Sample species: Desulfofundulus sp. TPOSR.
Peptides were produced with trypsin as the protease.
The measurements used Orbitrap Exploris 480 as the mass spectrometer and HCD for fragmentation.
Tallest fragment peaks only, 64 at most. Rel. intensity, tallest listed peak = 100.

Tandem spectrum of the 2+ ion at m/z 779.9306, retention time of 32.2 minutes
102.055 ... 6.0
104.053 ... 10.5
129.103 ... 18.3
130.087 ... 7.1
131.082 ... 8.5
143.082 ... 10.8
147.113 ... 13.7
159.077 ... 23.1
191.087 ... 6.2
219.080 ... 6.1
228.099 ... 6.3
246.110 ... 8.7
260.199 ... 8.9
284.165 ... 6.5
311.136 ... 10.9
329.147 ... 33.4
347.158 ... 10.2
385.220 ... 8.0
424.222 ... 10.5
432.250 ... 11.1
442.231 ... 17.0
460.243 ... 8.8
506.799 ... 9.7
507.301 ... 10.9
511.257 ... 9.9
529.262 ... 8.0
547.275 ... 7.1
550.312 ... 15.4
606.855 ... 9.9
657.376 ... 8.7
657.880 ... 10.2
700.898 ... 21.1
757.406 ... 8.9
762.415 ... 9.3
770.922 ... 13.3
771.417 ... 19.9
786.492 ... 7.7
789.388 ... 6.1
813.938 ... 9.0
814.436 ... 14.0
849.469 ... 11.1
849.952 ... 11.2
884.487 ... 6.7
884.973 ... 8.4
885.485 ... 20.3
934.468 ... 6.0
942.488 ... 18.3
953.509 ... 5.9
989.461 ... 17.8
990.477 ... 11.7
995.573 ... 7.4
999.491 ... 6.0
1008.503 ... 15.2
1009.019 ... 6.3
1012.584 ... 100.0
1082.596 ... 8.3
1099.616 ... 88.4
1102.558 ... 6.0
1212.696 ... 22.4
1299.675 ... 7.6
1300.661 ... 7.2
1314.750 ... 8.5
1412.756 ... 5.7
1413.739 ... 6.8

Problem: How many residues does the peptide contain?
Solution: A total of 14 residues.

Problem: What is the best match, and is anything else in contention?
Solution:
1) SASTLSPELREQLK (confident, 99%)

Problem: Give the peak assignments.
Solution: 102.055 -> Imm-E | 129.103 -> y1-H2O | 130.087 -> y1-NH3 | 131.082 -> a2 | 147.113 -> y1 | 159.077 -> b2 | 228.099 -> b3-H2O | 246.110 -> b3 | 260.199 -> y2 | 329.147 -> b4-H2O | 347.158 -> b4 | 432.250 -> a5 | 442.231 -> b5-H2O | 460.243 -> b5 | 506.799 -> y8(2+) | 507.301 -> y8(2+) isotope | 529.262 -> b6-H2O | 547.275 -> b6 | 550.312 -> y9(2+) | 606.855 -> y10(2+) | 657.376 -> y11(2+) | 657.880 -> y11(2+) isotope | 700.898 -> y12(2+) | 770.922 -> parent-H2O(2+) | 771.417 -> parent-NH3(2+) | 786.492 -> y6 | 1012.584 -> y8 | 1082.596 -> y9-NH3 | 1099.616 -> y9 | 1212.696 -> y10 | 1299.675 -> b12 | 1412.756 -> b13

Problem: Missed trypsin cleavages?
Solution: Total missed: 1 (after R10).